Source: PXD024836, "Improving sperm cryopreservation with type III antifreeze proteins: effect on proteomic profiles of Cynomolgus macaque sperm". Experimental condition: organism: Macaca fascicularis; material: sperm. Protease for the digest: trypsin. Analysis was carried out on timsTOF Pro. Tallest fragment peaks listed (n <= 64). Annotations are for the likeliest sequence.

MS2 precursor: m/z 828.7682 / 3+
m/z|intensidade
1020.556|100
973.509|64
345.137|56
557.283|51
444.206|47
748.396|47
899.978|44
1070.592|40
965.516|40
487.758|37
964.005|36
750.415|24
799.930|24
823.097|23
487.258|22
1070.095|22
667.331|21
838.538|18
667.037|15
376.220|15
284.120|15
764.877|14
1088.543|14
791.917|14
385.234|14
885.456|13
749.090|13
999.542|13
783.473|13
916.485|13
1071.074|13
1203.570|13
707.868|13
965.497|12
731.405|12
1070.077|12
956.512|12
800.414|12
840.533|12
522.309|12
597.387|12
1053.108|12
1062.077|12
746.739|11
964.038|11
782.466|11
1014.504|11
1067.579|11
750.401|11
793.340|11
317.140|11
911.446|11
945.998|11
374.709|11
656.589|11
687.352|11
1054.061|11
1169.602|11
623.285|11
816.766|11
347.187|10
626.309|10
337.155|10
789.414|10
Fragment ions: nothing assigned
Plausible peptides: not identified